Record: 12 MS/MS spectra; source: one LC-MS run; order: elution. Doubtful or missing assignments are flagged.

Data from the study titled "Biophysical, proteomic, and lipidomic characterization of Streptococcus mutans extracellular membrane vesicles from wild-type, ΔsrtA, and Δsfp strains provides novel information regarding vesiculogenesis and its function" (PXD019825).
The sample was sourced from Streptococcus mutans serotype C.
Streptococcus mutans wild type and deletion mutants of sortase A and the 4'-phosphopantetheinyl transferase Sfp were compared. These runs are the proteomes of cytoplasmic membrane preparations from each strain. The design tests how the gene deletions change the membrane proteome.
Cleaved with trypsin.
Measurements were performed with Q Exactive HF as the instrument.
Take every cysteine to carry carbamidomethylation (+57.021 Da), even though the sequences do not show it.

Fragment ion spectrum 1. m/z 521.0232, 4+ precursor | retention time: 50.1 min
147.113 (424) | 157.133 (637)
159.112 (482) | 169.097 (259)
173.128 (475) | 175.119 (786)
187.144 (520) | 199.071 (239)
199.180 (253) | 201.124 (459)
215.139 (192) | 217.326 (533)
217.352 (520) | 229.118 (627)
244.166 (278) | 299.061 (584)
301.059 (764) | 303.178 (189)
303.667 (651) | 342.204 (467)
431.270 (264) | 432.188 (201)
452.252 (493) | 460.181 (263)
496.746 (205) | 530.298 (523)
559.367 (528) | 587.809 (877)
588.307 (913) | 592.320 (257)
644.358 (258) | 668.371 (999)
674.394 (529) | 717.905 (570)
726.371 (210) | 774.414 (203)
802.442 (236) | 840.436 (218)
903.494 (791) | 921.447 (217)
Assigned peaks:
y1: 175.119
y3: 303.178
y4: 431.270
y5: 559.367
y6: 674.394
y7: 802.442
y8: 903.494
y8^2+: 452.252
y10^2+: 530.298
y11^2+: 587.809
y12^2+: 644.358
b2-18: 199.071
b5-18: 460.181
y11^2+ isotope: 588.307
Hits: {"ESGGFITTIDGVTQDKKAGR picked at isotope +1": "confident, 99%"}
Modifications: none
Bond coverage: 10 of 19
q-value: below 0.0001
From protein: DUF4430 domain-containing protein (IGS65_004505, A0AAX1K5N0)
Organism: Streptococcus mutans
Neutral mass: 2080.064 Da (M+1 peak)

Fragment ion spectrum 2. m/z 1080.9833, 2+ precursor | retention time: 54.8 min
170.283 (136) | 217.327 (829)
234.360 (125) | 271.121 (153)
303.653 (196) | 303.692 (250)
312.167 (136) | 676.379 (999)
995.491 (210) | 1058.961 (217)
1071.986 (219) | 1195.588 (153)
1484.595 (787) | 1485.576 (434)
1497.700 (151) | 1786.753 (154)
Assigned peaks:
y6: 676.379
y9: 995.491
y11: 1195.588
y14: 1497.700
b13: 1484.595
y3-17: 312.167
b2-17: 271.121
Hits: {"MRQSCSNTAEFGDFVTGPR picked at isotope +1": "tentative, 60%"}
Neutral mass: 2159.952 Da (M+1 peak)

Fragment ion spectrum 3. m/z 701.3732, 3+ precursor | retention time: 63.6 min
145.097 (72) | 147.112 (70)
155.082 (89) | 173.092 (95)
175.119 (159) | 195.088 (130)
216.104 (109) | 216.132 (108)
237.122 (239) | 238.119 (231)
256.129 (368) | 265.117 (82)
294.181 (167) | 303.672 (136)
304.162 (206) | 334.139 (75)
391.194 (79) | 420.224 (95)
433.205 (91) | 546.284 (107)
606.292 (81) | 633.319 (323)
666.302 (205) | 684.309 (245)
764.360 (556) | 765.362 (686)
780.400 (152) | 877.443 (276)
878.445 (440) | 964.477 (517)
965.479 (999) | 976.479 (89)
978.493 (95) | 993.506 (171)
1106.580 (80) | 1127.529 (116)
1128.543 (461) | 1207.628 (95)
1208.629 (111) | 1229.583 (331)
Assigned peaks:
y1: 147.112
y2: 294.181
y6: 780.400
y8: 993.506
y9: 1106.580
y10: 1207.628
b2: 195.088
b7: 684.309
b8^2+: 391.194
y8-17: 976.479
b7-18: 666.302
y10 isotope: 1208.629
Hits: {"HGLTMGSPITLNVTNRDFK picked at isotope +1": "fairly confident, 90%"}
Modifications: none
Bond coverage: 9 of 18
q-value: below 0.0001
From protein: Chorismate synthase (aroC, Q8DUW1)
Organism: Streptococcus mutans
Neutral mass: 2101.098 Da (M+1 peak)

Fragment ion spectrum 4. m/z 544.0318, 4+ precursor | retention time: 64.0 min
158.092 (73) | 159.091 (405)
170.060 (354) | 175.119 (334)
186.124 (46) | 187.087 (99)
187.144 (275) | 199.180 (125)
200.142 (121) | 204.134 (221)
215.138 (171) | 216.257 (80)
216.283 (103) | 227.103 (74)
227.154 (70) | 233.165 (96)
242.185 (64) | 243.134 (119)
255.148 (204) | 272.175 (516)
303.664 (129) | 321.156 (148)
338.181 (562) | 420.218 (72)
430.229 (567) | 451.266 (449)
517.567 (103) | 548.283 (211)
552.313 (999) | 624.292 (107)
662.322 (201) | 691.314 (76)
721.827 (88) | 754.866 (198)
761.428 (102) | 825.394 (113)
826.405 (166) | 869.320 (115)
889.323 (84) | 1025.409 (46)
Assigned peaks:
y1: 175.119
y2: 338.181
y3: 451.266
y4: 552.313
b2: 242.185
b11^2+: 662.322
b14^2+: 754.866
y1-17: 158.092
y2-17: 321.156
y7-18: 761.428
Hits: {"KLELIEEHSEDAGGLTIYR": "fairly confident, 90%"}
Modifications: none
Bond coverage: 7 of 18
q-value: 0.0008
From protein: Threonine--tRNA ligase (thrS, Q8DT12)
Organism: Streptococcus mutans
Neutral mass: 2172.098 Da

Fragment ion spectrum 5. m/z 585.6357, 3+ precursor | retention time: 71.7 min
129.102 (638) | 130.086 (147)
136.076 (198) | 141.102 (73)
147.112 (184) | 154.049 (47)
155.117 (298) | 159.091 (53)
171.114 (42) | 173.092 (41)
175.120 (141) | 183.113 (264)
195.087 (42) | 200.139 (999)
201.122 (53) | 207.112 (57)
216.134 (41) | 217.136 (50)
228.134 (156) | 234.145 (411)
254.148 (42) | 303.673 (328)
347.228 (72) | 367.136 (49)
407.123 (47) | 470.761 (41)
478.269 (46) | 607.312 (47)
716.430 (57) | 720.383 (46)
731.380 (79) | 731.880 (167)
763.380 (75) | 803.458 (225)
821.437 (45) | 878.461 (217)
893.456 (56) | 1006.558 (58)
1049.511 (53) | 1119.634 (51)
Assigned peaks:
y1: 147.112
y2: 234.145
y3: 347.228
y4: 478.269
y5: 607.312
y7: 821.437
y8: 878.461
y9: 1006.558
y10: 1119.634
y14^2+: 763.380
b2: 228.134
y1-18: 129.102
y1-17: 130.086
y2-18: 216.134
y14-64^2+: 731.380
a2: 200.139
internal IS-18: 183.113
internal IS: 201.122
internal SM(+15.99)GD: 407.123
y14-64^2+ isotope: 731.880
Hits: {"NISM(+15.99)GDLKGTLEMISK picked at isotope +2": "confident, 99%"}
Modifications: oxidation on M4
Bond coverage: 10 of 15
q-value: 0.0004
From protein: Phenylalanine--tRNA ligase alpha subunit (pheS, Q8CWX1)
Organism: Streptococcus mutans
Neutral mass: 1753.885 Da (M+2 peak)

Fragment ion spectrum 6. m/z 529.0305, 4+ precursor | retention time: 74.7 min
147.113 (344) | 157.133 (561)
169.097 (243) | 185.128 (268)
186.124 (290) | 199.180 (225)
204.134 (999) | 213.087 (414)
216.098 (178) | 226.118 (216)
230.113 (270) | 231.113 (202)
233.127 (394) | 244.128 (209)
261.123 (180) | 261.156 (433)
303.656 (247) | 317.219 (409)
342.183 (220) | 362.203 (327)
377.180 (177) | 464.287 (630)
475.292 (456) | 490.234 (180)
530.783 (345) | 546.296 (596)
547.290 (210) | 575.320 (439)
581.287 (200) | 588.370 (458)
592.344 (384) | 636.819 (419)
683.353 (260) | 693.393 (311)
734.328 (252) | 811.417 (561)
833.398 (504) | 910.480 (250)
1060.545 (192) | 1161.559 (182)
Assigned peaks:
y1: 147.113
y2: 204.134
y3: 317.219
y4: 464.287
y5: 592.344
y6: 693.393
b2: 244.128
b7: 734.328
b8: 833.398
b10^2+: 530.783
b12^2+: 636.819
y2-18: 186.124
y5-17: 575.320
b2-18: 226.118
internal PD: 213.087
internal SQ: 216.098
internal TQ: 230.113
internal FTQ: 377.180
Hits: {"KDSTSSQVKVPDFTQFIGK picked at isotope +1": "confident, 99%"}
Modifications: none
Bond coverage: 11 of 18
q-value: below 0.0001
From protein: Glutamyl-tRNA(Gln) amidotransferase subunit A (gatA, Q8DSG5)
Organism: Streptococcus mutans
Neutral mass: 2112.093 Da (M+1 peak)

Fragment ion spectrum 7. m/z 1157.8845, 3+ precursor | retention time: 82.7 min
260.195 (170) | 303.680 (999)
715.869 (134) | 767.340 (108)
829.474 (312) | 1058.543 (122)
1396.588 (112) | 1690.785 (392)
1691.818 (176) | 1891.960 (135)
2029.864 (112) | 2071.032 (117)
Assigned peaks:
y2: 260.195
y7: 829.474
y10: 1058.543
b12: 1396.588
Hits: {"SYKSDWTQADVDALTVGDSSTGKGGDNLNEVLK picked at isotope +1": "tentative, 55%"}
Neutral mass: 3470.632 Da (M+1 peak)

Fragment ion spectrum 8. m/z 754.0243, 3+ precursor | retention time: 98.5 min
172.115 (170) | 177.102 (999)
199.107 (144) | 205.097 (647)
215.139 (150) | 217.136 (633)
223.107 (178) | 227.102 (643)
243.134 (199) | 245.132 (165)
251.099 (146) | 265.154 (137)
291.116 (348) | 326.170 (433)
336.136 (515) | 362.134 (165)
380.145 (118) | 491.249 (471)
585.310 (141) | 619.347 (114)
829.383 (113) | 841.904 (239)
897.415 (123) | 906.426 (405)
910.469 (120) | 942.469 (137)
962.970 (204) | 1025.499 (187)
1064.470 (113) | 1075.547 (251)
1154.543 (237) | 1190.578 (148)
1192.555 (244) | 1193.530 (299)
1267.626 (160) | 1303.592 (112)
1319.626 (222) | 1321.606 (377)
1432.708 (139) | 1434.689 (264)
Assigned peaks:
y2: 265.154
y4: 491.249
y5: 619.347
y9: 1075.547
y10: 1190.578
y11: 1319.626
y12: 1432.708
y14^2+: 841.904
y15^2+: 906.426
y16^2+: 962.970
b2: 205.097
b3: 336.136
y15-18^2+: 897.415
a2: 177.102
internal PE-28: 199.107
internal IE-28: 215.139
internal MI-28: 217.136
internal PE: 227.102
internal IE: 243.134
internal MI: 245.132
internal PEV: 326.170
internal ESY-18: 362.134
internal ESY: 380.145
Hits: {"GFMIESYLEDGRQDKPEVF": "confident, 99%"}
Modifications: none
Bond coverage: 11 of 18
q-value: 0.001
From protein: Phospho-2-dehydro-3-deoxyheptonate aldolase (IGS65_009270, A0AAX1K274)
Organism: Streptococcus mutans
Neutral mass: 2259.051 Da

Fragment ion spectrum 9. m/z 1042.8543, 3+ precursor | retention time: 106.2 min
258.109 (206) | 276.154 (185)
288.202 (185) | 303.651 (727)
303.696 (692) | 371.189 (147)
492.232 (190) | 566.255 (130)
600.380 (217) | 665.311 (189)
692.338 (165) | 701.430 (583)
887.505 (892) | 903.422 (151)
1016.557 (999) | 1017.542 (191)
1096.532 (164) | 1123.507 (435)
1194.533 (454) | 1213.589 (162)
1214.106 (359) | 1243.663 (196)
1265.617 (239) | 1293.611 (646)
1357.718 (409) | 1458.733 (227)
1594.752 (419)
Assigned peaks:
y2: 288.202
y5: 600.380
y6: 701.430
y7: 887.505
y8: 1016.557
y10: 1243.663
y11: 1357.718
b8: 903.422
b10: 1123.507
b11: 1194.533
b12: 1293.611
a12: 1265.617
Hits: {"FVQAARDN(+0.98)GYAVGGFNTNNLEWTQAILR": "fairly confident, 85%"}
Modifications: deamidation on N8
Bond coverage: 11 of 27
From protein: Fructose-bisphosphate aldolase (IGS65_008215, A0AAX1K1L9)
Organism: Streptococcus mutans
Neutral mass: 3125.541 Da

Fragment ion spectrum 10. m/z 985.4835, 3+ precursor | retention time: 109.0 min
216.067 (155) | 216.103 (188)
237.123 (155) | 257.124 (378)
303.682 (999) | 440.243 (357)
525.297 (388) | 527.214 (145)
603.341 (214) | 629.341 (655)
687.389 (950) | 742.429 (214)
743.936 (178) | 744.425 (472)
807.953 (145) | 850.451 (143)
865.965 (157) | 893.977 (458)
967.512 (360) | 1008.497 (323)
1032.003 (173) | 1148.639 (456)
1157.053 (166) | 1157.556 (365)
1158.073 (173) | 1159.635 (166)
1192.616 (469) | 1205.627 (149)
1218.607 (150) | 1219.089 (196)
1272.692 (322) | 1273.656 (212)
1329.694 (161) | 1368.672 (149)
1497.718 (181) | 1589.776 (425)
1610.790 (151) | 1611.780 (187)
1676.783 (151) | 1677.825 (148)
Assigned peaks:
y7: 850.451
y11: 1368.672
y12: 1497.718
y13: 1610.790
y19^2+: 1157.053
b4: 527.214
y19^2+ isotope: 1157.556
y13 isotope: 1611.780
Hits: {"YSFEISNQEMLLENFEKFEAEAKR picked at isotope +2": "fairly confident, 85%"}
Modifications: none
Bond coverage: 6 of 23
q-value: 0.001
From protein: Glycine--tRNA ligase alpha subunit (glyQ, Q8CWY6)
Organism: Streptococcus mutans
Neutral mass: 2953.429 Da (M+2 peak)

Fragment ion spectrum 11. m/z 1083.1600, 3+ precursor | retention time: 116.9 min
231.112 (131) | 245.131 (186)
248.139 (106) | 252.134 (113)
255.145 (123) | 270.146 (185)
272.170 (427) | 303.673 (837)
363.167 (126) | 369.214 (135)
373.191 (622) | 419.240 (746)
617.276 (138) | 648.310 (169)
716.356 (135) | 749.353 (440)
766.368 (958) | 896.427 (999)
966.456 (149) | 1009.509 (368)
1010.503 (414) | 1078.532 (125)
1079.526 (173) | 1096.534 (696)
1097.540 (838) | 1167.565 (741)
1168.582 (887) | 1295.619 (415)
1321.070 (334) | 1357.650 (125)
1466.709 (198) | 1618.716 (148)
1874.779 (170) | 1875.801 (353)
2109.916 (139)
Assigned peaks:
y7: 766.368
y9: 966.456
y10: 1079.526
y12: 1357.650
y22^2+: 1321.070
b2: 245.131
b3: 373.191
y7-17: 749.353
internal QFS: 363.167
Hits: {"MIQFSPDDFFIYDRN(+0.98)YDIAEPSNYTGK": "tentative, 50%", "MIQFSPDDFFIYDRNYDIAEPSNYTGK picked at isotope +1": "doubtful, 35%"}
Either deamidation, or the instrument picked a heavier isotope.
From protein: DUF4352 domain-containing protein (IGS65_002085, A0AAX1K3J3)
Organism: Streptococcus mutans
Neutral mass: 3246.458 Da

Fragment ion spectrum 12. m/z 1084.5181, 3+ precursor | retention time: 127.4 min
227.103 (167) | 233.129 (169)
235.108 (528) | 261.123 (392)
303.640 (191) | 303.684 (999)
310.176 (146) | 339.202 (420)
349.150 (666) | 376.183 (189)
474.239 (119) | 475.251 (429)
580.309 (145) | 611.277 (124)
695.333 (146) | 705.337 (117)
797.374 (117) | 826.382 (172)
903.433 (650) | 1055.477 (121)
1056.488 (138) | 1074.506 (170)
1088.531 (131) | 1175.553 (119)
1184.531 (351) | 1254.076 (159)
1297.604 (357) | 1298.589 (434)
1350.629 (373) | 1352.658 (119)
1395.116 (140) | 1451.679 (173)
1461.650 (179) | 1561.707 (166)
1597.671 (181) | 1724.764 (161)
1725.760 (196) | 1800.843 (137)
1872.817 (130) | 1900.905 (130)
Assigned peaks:
y2: 310.176
y4: 611.277
y6: 797.374
y11: 1298.589
y15: 1800.843
b9: 1088.531
b10: 1175.553
b12: 1451.679
Hits: {"LSDWSGKWQSIYPYLEN(+0.98)GTLDSVWDYK": "tentative, 45%", "LSDWSGKWQSIYPYLENGTLDSVWDYK picked at isotope +1": "tentative, 40%"}
Either deamidation, or the instrument picked a heavier isotope.
From protein: Zinc ABC transporter substrate-binding protein AdcA (IGS65_001820, A0AAX1K462)
Organism: Streptococcus mutans
Neutral mass: 3250.532 Da